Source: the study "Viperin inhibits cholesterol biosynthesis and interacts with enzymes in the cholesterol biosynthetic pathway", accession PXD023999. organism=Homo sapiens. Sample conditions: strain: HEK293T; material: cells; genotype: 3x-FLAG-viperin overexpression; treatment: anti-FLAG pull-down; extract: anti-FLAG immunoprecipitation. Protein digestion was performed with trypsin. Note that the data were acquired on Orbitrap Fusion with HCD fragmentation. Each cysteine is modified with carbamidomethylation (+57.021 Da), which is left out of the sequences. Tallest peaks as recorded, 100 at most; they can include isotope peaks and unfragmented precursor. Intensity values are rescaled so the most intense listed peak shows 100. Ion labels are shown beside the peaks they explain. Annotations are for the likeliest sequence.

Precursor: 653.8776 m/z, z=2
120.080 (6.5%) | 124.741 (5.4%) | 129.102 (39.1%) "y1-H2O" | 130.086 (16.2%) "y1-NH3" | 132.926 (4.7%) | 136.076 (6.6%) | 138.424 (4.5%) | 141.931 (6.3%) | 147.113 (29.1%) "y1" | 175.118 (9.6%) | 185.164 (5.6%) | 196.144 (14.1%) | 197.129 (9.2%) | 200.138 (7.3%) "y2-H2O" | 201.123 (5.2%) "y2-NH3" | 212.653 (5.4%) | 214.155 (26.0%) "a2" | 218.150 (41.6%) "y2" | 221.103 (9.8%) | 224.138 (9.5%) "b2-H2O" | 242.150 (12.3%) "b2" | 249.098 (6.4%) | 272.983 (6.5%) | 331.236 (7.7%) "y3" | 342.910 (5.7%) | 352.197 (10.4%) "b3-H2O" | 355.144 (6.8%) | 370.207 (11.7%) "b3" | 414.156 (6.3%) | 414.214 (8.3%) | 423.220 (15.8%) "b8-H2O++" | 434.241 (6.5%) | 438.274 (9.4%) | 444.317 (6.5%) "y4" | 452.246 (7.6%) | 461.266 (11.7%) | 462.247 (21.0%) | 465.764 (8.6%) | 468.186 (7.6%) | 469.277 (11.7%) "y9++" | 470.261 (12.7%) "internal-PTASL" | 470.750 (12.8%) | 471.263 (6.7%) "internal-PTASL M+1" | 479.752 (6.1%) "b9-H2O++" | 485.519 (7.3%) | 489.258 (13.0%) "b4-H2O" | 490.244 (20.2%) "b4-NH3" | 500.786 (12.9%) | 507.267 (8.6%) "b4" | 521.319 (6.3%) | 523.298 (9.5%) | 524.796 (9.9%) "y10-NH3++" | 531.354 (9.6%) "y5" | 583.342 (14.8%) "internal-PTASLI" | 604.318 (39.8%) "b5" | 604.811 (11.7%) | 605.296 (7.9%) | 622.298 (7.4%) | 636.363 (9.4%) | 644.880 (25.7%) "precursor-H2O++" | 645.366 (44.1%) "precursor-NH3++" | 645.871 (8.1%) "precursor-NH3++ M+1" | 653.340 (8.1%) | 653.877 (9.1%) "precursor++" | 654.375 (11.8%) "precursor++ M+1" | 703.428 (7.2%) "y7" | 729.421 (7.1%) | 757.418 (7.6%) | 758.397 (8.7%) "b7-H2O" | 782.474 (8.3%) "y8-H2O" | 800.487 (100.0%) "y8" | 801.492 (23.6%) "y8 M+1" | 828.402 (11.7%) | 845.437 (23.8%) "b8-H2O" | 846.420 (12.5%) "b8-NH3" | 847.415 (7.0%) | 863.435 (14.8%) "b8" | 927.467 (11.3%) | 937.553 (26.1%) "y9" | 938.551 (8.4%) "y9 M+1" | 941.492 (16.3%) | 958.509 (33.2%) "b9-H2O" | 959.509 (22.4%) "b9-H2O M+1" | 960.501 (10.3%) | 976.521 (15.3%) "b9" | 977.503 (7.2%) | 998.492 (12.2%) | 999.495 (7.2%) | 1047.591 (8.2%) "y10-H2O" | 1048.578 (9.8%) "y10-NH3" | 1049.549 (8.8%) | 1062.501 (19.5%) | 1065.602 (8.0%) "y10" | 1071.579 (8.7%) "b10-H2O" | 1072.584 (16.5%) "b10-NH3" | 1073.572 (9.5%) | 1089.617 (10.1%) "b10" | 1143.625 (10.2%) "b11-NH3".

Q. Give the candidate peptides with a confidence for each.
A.
* QIQHPTASLIAK - 0.99

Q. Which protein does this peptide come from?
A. T-complex protein 1 subunit zeta (CCT6A, P40227), residues 68 to 79 (not unique: other genes encoding it, 1).